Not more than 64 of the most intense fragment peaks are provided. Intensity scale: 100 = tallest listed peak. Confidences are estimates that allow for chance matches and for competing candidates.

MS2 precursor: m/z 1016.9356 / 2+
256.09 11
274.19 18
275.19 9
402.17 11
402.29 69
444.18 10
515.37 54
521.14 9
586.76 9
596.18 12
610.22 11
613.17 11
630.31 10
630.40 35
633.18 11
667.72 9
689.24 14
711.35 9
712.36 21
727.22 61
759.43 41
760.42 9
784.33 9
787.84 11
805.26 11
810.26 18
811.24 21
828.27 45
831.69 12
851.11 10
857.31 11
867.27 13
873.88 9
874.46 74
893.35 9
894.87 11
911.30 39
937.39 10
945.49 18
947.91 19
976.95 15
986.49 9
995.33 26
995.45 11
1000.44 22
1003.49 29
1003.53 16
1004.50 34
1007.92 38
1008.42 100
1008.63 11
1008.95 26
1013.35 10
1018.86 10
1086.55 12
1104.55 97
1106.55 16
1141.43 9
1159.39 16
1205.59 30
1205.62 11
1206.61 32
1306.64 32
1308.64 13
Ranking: {"GSTESC[+47.9847]NTTTEDEDLKVR": "85%"}
Modified residues: trioxidation on C6; Calculated mass: 2031.8539 Da; Matched intensity: 63%; Cleavages seen: 11 of 17; From protein: Isoform 5 of Calcium/calmodulin-dependent protein kinase type II subunit gamma (CAMK2G, Q13555-5); Species: Homo sapiens; Precursor neutral mass: 2031.857 Da; Order taken from the database: G1-C6, V17-R18
Fragment ions:
y2: 274.19
y3: 402.29
b5-H2O: 444.18
y4: 515.37
b6: 613.17
y5: 630.40
b7: 727.22
y6: 759.43
b8-H2O: 810.26
b8-NH3: 811.24
b8: 828.27
y7: 874.46
b9-H2O: 911.30
y8-NH3: 986.49
y8: 1003.49
y8 isotope: 1004.50
prec-H2O 2+: 1007.92
prec-NH3 2+: 1008.42
b10-NH3: 1013.35
y9-H2O: 1086.55
y9: 1104.55
b11: 1159.39
y10: 1205.59
y11: 1306.64

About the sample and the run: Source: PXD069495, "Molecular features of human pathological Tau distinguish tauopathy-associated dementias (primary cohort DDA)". In terms of species, the sample is from Homo sapiens. Digestion was done with trypsin. Analysis was carried out on timsTOF Pro.